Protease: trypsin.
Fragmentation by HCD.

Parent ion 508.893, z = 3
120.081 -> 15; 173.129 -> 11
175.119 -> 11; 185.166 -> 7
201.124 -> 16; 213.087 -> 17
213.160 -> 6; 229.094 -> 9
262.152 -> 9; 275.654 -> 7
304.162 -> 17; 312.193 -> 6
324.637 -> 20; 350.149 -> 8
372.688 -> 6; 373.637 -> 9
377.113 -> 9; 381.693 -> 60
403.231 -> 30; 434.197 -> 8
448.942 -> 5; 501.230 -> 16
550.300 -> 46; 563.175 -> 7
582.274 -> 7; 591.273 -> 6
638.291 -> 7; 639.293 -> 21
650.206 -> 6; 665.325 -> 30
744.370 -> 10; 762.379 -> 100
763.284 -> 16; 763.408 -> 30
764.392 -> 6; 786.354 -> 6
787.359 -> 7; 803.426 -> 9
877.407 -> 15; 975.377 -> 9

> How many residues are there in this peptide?
A total of 13 residues.

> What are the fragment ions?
[(120.08, "imm. F"), (173.13, "a2+"), (175.12, "y1+"), (201.12, "b2+"), (213.09, "internal DP"), (275.65, "y4++"), (304.16, "y2+"), (372.69, "y6-H2O++"), (377.11, "internal DNM(ox)"), (381.69, "y6++"), (403.23, "y3+"), (501.23, "b5+"), (550.30, "y4+"), (665.33, "y5+"), (744.37, "y6-H2O+"), (762.38, "y6+"), (877.41, "y7+"), (975.38, "b9+")]

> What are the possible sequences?
1. LSADNM(ox)DPDFVER	near certain, 99%

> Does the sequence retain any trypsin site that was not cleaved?
There are none.

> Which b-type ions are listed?
b2, b5 and b9.

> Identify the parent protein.
Sorting nexin-4 (SNX4, O95219), residues 141 to 153.

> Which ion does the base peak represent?
That peak, m/z 762.379, is y6+: the last 6 residues (PDFVER), charge 1+.